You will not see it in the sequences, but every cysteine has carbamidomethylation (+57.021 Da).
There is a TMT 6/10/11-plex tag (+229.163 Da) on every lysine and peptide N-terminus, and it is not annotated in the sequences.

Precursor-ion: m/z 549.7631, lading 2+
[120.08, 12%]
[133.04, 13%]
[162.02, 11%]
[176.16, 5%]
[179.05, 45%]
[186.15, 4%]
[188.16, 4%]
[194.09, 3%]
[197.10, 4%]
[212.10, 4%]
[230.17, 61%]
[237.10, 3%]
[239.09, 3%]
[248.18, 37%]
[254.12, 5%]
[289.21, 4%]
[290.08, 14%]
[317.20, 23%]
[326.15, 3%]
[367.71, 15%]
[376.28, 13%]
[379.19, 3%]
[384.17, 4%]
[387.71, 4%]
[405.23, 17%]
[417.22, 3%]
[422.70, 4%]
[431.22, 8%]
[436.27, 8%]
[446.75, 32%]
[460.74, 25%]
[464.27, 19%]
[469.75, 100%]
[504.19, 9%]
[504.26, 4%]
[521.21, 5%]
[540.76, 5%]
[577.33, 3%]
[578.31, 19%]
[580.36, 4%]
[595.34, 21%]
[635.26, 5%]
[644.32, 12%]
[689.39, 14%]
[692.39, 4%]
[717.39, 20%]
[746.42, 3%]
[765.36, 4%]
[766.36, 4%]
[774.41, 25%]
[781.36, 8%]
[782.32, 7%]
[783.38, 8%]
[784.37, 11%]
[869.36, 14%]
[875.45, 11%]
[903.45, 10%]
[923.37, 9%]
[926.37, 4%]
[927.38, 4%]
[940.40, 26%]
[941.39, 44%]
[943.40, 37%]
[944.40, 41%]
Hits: {"SFNRGEC": 0.99}
Chemical formula: C42[13C]4H72N13[15N]O15S
Calculated mass: 1097.5127 Da
Mass error: -0.9 ppm
Backbone bonds with an ion: 5 of 6
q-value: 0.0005
What each peak is:
[120.08, 12%] (imm(F))
[133.04, 13%] (imm(C(cam)))
[162.02, 11%] (unknown)
[176.16, 5%] (unknown)
[179.05, 45%] (y1)
[186.15, 4%] (unknown)
[188.16, 4%] (unknown)
[194.09, 3%] (unknown)
[197.10, 4%] (unknown)
[212.10, 4%] (unknown)
[230.17, 61%] (tag ion)
[237.10, 3%] (unknown)
[239.09, 3%] (unknown)
[248.18, 37%] (unknown)
[254.12, 5%] (unknown)
[289.21, 4%] (a1)
[290.08, 14%] (y2-H2O)
[317.20, 23%] (b1)
[326.15, 3%] (unknown)
[367.71, 15%] (b4²⁺)
[376.28, 13%] (unknown)
[379.19, 3%] (unknown)
[384.17, 4%] (unknown)
[387.71, 4%] (b5-NH3²⁺)
[405.23, 17%] (unknown)
[417.22, 3%] (unknown)
[422.70, 4%] (unknown)
[431.22, 8%] (unknown)
[436.27, 8%] (a2)
[446.75, 32%] (unknown)
[460.74, 25%] (b6²⁺)
[464.27, 19%] (b2)
[469.75, 100%] (unknown)
[504.19, 9%] (y4-NH3)
[504.26, 4%] (unknown)
[521.21, 5%] (y4)
[540.76, 5%] (precursor-H2O²⁺)
[577.33, 3%] (unknown)
[578.31, 19%] (b3)
[580.36, 4%] (unknown)
[595.34, 21%] (unknown)
[635.26, 5%] (y5)
[644.32, 12%] (unknown)
[689.39, 14%] (unknown)
[692.39, 4%] (unknown)
[717.39, 20%] (b4-NH3)
[746.42, 3%] (unknown)
[765.36, 4%] (unknown)
[766.36, 4%] (unknown)
[774.41, 25%] (b5-NH3)
[781.36, 8%] (unknown)
[782.32, 7%] (y6)
[783.38, 8%] (unknown)
[784.37, 11%] (unknown)
[869.36, 14%] (unknown)
[875.45, 11%] (unknown)
[903.45, 10%] (b6-NH3)
[923.37, 9%] (unknown)
[926.37, 4%] (unknown)
[927.38, 4%] (unknown)
[940.40, 26%] (unknown)
[941.39, 44%] (unknown)
[943.40, 37%] (unknown)
[944.40, 41%] (unknown)

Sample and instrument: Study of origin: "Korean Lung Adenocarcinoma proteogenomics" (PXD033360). Sampled organism(s): Homo sapiens. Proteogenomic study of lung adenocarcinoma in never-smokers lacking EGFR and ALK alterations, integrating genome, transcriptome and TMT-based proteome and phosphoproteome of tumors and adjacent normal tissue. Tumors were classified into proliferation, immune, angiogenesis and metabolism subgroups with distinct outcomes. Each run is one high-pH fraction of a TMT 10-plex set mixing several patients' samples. Sample details: material: lung tissue; clinical group: never-smoker lung adenocarcinoma without EGFR or ALK alteration; extract: tryptic peptides, high-pH reversed-phase fraction, global proteome; fraction: 21. Proteolysis was carried out with trypsin. Which instrument and fragmentation? Q Exactive and HCD.